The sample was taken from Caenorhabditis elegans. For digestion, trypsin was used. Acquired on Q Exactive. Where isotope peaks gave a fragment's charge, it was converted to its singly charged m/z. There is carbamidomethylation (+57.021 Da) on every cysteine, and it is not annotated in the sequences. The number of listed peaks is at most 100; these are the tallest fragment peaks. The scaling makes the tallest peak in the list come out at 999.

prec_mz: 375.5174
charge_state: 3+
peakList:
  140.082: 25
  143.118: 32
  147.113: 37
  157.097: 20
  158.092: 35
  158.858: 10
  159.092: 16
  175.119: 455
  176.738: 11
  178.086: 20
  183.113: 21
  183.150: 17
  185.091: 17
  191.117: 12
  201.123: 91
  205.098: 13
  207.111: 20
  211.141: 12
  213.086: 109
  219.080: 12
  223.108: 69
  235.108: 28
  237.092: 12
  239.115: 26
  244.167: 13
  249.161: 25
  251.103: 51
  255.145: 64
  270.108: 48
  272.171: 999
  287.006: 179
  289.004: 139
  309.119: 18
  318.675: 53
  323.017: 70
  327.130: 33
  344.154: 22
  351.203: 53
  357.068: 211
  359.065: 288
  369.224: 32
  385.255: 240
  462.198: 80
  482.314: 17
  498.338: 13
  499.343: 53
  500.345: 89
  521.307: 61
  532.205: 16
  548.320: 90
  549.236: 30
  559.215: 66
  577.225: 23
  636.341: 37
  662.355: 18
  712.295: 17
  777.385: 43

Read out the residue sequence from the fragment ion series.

The precursor ion (m/z 375.5174, charge 3+) has a neutral mass of 1123.530 Da.

Here is the y series, read from the C-terminus and starting from water plus a proton (19.018):
y1 175.119: +156.101 = R
y2 272.171: +97.052 = P
y3 385.255: +113.084 = L/I
y4 548.320: +163.065 = Y
y ion 662.355: +114.035 = maybe N, or G + G
y ion 777.385: +115.030 = D
Remainder from the last y ion to MH+: 347.15 = a gap that this step does not resolve

b series, N-terminal end first, starting from the mass of a proton (1.007):
b2 251.103: +250.096 = a gap consistent with S + Y
b ion 577.225: +326.122 = maybe Y + Y

Given the precursor mass, the b ion at 251.103 and the y ion at 777.385 break bonds that are 97.06 apart: P

Sequence with mass gaps: <gap 250.096>PD<gap 114.035>YLPR. Read L as L or I.

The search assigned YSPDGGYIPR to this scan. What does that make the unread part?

250.096 = YS (calculated 250.095)
114.035 = GG (calculated 114.043)
The peptide's calculated mass is 1123.530 Da.

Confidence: very strong, 99%
Fragment assignments:
157.097 → int SP-CO
158.092 → y1-NH3
175.119 → y1
185.091 → int SP
213.086 → int PD
223.108 → a2
251.103 → b2
255.145 → y2-NH3
270.108 → int PDG
272.171 → y2
327.130 → int PDGG
385.255 → y3
548.320 → y4
559.215 → b6-H2O
577.225 → b6
662.355 → y6
777.385 → y7